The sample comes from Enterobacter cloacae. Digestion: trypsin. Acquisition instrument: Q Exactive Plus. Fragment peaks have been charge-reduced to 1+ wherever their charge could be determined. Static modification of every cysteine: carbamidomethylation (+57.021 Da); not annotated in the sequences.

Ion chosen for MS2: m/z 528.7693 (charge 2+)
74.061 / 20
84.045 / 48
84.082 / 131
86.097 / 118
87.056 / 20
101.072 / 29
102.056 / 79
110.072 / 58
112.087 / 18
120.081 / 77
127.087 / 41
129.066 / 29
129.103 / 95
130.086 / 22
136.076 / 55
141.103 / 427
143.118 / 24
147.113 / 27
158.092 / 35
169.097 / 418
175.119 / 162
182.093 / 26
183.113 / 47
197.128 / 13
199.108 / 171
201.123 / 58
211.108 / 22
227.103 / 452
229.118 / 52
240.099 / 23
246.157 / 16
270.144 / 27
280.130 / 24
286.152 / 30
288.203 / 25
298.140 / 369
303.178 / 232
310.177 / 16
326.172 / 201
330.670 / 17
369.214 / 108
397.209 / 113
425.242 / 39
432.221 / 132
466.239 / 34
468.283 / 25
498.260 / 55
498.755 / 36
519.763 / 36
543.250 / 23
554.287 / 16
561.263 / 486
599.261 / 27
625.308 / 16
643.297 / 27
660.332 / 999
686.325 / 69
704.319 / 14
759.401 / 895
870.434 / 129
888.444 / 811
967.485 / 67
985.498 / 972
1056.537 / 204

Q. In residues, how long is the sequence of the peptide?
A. 9 amino acid residues.

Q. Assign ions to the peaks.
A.
mz,ion
175.119,y1
303.178,y2
432.221,y3
561.263,y4
660.332,y5
330.670,y5++
759.401,y6
888.444,y7
985.498,y8
169.097,b2
298.140,b3
397.209,b4
158.092,y1-NH3
286.152,y2-NH3
543.250,y4-H2O
870.434,y7-H2O
967.485,y8-H2O
280.130,b3-H2O
141.103,a2
270.144,a3
369.214,a4
519.763,p-H2O++
1056.537,p
199.108,PE-CO internal
201.123,EV-CO internal
211.108,EV-H2O internal
227.103,PE internal
229.118,EV internal
326.172,PEV internal
425.242,PEVV internal
554.287,PEVVE internal
84.045,immonium E-H2O
101.072,immonium Q
102.056,immonium E
112.087,immonium R-NH3

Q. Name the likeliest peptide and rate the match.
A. APEVVEEQR
Posterior probability: 99%

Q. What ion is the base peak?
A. m/z 660.332 represents y5, namely the last 5 residues (VEEQR), charge 1+.

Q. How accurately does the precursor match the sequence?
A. Theoretical m/z 528.7696; mass error -0.7 ppm.

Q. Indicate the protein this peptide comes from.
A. Dual-specificity RNA methyltransferase RlmN (rlmN, A0A6S5JYQ4), residues 83 to 91; the same sequence is also encoded elsewhere (other genes: 2).

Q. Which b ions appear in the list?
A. b2, b3 and b4.